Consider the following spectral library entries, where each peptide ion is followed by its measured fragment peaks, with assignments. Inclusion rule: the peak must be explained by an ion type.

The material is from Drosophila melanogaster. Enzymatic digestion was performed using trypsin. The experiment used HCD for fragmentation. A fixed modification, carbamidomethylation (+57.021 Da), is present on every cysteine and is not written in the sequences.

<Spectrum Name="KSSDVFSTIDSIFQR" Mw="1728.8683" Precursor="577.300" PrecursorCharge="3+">
<peak_mz>120.081 158.093 173.129 175.120 187.145 201.124 203.067 215.140 229.119 276.134 286.152 290.099 298.140 302.136 303.178 316.151 389.167 417.704 418.196 433.221 450.247 499.254 517.263 563.332 646.321 650.364 664.335 733.352 747.380 751.365 765.392 834.402 852.412 878.477 979.528 1048.546 1066.562 1149.544</peak_mz>
<i>635 24 56 195 77 34 35 26 43 24 63 26 64 25 94 27 49 25 58 63 539 29 269 150 31 483 128 132 91 55 1000 177 217 117 27 30 31 33</i>
<ion>"imm. F" "y1-NH3" "int SI-CO" "y1" "int TI-CO" "int SI" "int SD" "int TI" "int ID" "int FQ" "y2-NH3" "int SSD" "int IDS-H2O" "int SDV" "y2" "int IDS" "int SSDV" "b8-H2O(2+)" "b4" "y3-NH3" "y3" "b5-H2O" "b5" "y4" "b6-H2O" "y5" "b6" "b7-H2O" "y6-H2O" "b7" "y6" "b8-H2O" "b8" "y7" "y8" "y9-H2O" "y9" "b11-H2O"</ion>
</Spectrum>
P(correct): 99%

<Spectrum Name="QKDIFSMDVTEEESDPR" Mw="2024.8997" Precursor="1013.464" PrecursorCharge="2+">
<peak_mz>101.072 120.082 175.120 239.152 240.135 254.161 255.146 257.162 272.173 354.179 355.162 372.189 467.265 468.246 485.274 603.276 614.334 615.320 962.416 1004.453 1004.959 1047.492 1061.479 1176.507 1177.511 1307.547 1394.580 1395.577 1541.650 1542.642 1736.743 1737.723</peak_mz>
<i>14 27 99 80 74 16 41 22 1000 22 53 48 26 31 21 18 29 23 62 23 37 18 31 35 42 37 55 62 46 51 28 51</i>
<ion>"a1" "imm. F" "y1" "b2-H2O" "b2-NH3" "y2-H2O" "y2-NH3" "b2" "y2" "b3-H2O" "b3-NH3" "b3" "b4-H2O" "b4-NH3" "b4" "y5" "b5-H2O" "b5-NH3" "y8" "prec-H2O(2+)" "prec-H2O(2+) M+1" "b9-NH3" "y9" "y10" "y10 M+1" "y11" "y12" "y12 M+1" "y13" "y13 M+1" "b15-H2O" "b15-NH3"</ion>
</Spectrum>
P(correct): 99%

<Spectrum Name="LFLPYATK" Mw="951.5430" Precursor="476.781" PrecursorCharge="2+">
<peak_mz>120.082 129.103 130.087 136.076 147.113 233.166 248.162 261.161 301.189 319.199 332.162 358.214 433.211 482.261 579.316 674.393 692.403 839.469</peak_mz>
<i>1000 244 64 103 92 462 57 272 22 60 79 85 31 28 336 31 190 52</i>
<ion>"imm. F" "y1-H2O" "y1-NH3" "imm. Y" "y1" "a2" "y2" "b2" "y3-H2O" "y3" "int PYA" "int FLP" "int PYAT" "y4" "y5" "y6-H2O" "y6" "y7"</ion>
</Spectrum>
P(correct): 99%

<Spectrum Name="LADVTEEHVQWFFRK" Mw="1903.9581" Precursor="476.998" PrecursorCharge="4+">
<peak_mz>101.072 102.056 110.072 120.082 129.103 130.087 147.113 157.134 159.092 185.129 300.156 303.215 396.153 450.284 495.222 497.201 580.326 597.352 638.838 703.357 753.881 783.437 803.416 894.473 911.491 1010.556 1147.615 1276.669</peak_mz>
<i>111 73 291 765 265 68 153 1000 214 319 91 138 85 240 65 188 72 239 107 201 769 436 138 72 629 346 124 114</i>
<ion>"imm. Q" "imm. E" "imm. H" "imm. F" "y1-H2O" "y1-NH3" "y1" "a2" "imm. W" "b2" "b3" "y2" "int EEH" "y3" "int EEHV" "int TEEH" "y4-NH3" "y4" "y9(2+)" "y10(2+)" "y11(2+)" "y5" "y12(2+)" "y6-NH3" "y6" "y7" "y8" "y9"</ion>
</Spectrum>
P(correct): 99%

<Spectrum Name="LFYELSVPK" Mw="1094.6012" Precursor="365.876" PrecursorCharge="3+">
<peak_mz>120.082 129.103 136.076 147.113 226.156 233.166 244.167 261.161 343.235 424.225 430.268 553.271</peak_mz>
<i>945 375 763 258 121 224 1000 417 139 126 169 117</i>
<ion>"imm. F" "y1-H2O" "imm. Y" "y1" "y2-H2O" "a2" "y2" "b2" "y3" "b3" "y4" "b4"</ion>
</Spectrum>
P(correct): 99%

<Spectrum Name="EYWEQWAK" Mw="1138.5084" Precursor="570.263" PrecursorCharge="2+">
<peak_mz>101.072 102.056 129.103 130.087 136.076 147.113 159.092 201.124 218.151 265.119 275.104 404.231 444.189 461.183 514.278 515.266 532.291 643.323 661.334 847.412</peak_mz>
<i>72 82 509 192 437 277 1000 56 114 410 103 230 108 98 92 181 154 167 369 220</i>
<ion>"imm. Q" "a1" "y1-H2O" "y1-NH3" "imm. Y" "y1" "imm. W" "y2-NH3" "y2" "a2" "b2-H2O" "y3" "int WEQ" "b3-H2O" "y4-H2O" "y4-NH3" "y4" "y5-H2O" "y5" "y6"</ion>
</Spectrum>
P(correct): 99%